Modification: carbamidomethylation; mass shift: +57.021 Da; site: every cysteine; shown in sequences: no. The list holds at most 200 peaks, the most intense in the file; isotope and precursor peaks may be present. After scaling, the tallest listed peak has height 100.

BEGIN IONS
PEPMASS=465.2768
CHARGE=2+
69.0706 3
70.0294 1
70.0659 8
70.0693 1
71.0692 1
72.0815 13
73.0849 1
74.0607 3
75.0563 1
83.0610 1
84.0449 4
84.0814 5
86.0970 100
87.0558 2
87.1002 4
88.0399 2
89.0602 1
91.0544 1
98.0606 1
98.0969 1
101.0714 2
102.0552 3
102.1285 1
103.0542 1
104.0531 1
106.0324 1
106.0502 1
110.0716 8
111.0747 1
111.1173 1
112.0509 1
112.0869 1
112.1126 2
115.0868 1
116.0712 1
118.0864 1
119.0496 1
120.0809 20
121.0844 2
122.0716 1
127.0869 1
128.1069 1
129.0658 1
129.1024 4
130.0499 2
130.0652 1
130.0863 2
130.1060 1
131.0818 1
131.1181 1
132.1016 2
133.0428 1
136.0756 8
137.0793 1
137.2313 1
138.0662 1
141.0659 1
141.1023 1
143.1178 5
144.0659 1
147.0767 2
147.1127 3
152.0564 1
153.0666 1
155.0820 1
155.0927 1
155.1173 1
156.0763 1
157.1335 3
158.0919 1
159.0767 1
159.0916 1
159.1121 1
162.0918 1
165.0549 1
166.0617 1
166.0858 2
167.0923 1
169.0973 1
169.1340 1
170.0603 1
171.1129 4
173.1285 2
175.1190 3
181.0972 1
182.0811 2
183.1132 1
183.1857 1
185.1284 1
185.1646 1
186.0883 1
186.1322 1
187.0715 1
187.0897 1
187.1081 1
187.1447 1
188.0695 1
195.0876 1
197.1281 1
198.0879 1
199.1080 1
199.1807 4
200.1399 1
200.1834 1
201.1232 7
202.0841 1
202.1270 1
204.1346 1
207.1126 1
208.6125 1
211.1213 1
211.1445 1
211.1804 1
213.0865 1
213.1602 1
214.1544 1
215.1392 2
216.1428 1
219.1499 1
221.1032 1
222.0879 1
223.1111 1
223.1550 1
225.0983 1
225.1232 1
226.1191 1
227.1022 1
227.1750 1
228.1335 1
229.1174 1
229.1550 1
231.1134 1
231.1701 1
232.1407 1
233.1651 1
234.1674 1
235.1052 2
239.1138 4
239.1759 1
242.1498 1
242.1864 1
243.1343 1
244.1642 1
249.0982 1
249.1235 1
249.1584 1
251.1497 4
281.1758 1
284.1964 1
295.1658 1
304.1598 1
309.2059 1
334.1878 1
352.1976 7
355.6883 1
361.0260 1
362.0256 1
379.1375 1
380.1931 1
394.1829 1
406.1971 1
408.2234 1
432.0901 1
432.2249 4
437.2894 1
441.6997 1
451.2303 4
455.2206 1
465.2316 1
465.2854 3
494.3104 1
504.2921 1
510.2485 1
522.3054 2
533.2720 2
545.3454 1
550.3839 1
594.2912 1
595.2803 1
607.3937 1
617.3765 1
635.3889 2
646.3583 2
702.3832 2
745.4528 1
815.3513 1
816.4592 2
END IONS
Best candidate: LGILTHLY
Assignment confidence: strong
Mass error: +0.9 ppm
Protein: N-acetyl-D-glucosamine kinase (Nagk, Q9QZ08)
Organism: Mus musculus
Observed mass: 928.539 Da
Specificity: one end was not made by the enzyme
Residues whose order the peaks leave open: none
Assignments: 182.0811: y1+ | 295.1658: y2+ | 432.2249: y3+ | 533.2720: y4+ | 646.3583: y5+ | 816.4592: y7+ | 171.1129: b2+ | 284.1964: b3+ | 635.3889: b6+ | 617.3765: b6-H2O+ | 143.1178: a2+ | 607.3937: a6+ | 187.1447: int. LT-CO | 197.1281: int. LT-H2O | 199.1807: int. IL-CO | 211.1213: int. TH-CO | 215.1392: int. LT | 221.1032: int. TH-H2O | 223.1550: int. HL-CO | 227.1750: int. IL | 239.1138: int. TH | 251.1497: int. HL | 334.1878: int. LTH-H2O | 352.1976: int. LTH | 465.2854: int. ILTH | 74.0607: Imm-T | 86.0970: Imm-L/I | 110.0716: Imm-H | 136.0756: Imm-Y | 87.1002: Imm-L/I isotope | 111.0747: Imm-H isotope | 137.0793: Imm-Y isotope | 200.1834: int. IL-CO isotope | 216.1428: int. LT isotope

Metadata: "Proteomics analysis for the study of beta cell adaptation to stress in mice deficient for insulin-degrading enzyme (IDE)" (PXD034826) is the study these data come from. The sample was sourced from Mus musculus. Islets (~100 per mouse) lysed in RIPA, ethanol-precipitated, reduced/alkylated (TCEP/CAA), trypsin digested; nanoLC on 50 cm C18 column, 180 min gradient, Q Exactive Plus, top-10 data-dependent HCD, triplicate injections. Conditions of this sample: strain: NOD; material: pancreatic islets. Digested with trypsin. These are deconvoluted peaks, so an ion of higher charge, the precursor included, can appear at its 1+ m/z.